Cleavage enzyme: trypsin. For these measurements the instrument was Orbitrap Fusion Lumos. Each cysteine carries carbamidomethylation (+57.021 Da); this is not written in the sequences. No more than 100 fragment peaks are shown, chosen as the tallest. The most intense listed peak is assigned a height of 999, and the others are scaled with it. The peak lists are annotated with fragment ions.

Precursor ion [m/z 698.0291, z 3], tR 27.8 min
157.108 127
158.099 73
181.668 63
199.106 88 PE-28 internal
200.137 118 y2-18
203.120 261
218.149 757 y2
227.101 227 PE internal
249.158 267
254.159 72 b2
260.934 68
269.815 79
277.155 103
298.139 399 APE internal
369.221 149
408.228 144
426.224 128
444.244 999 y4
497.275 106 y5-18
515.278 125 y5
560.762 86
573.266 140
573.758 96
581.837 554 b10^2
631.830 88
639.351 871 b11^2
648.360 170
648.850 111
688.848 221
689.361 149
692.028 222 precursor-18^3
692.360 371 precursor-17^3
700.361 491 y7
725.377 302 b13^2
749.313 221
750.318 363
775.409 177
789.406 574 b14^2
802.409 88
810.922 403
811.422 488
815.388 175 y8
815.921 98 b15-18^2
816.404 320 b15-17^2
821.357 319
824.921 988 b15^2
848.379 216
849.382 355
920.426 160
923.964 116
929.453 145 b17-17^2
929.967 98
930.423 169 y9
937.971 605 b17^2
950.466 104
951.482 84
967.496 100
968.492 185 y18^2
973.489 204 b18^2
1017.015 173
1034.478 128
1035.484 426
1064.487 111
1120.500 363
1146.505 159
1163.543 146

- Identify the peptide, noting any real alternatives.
  RPLRPQVVTDDDGQAPEAK
Est. probability: 99%
Apparently also in the isolation window: YLAEVACGDDRK, 2+, precursor 698.83. Ions: 277.155 b2, 750.318 y6, 821.357 y7, 920.426 y8, 1120.500 y10